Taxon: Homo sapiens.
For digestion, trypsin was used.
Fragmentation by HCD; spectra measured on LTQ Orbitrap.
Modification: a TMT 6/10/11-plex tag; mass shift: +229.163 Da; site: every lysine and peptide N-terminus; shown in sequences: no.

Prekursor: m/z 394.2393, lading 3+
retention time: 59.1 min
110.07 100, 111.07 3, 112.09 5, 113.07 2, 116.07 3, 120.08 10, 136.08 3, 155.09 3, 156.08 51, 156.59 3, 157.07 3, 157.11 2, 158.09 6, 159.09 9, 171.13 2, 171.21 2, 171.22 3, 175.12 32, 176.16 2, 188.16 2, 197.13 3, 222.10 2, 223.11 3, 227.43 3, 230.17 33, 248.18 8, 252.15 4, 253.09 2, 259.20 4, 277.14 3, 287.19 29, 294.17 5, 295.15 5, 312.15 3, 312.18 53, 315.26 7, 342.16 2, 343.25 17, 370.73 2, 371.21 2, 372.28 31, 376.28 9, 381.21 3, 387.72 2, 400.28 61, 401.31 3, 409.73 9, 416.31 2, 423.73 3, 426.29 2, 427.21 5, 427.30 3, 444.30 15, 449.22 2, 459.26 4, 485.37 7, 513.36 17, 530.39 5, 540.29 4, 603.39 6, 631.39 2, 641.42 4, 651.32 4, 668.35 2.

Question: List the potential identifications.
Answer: GLLQLDHR
Est. probability: 0.99
Next best: none

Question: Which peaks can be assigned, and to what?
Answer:
- immonium H, 110.07
- b2, 400.28
- y2, 312.18
- whole tag, 230.17
- y1, 175.12
- a2, 372.28
- b1, 287.19
- b3, 513.36
- a3, 485.37
- y1-NH3, 158.09
- immonium R-NH3, 112.09
- y2-NH3, 295.15
- y2-H2O, 294.17
- y3, 427.21
- y5-NH3, 651.32
- b4, 641.42
- y4, 540.29
- a1, 259.20
- y2^2, 156.59
- internal-DH, 253.09
- y5, 668.35
- y1-H2O, 157.11

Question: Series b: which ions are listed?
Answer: b1, b2, b3 and b4.

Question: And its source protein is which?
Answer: Radical S-adenosyl methionine domain-containing protein 1, mitochondrial (RSAD1, Q9HA92), residues 397 to 404.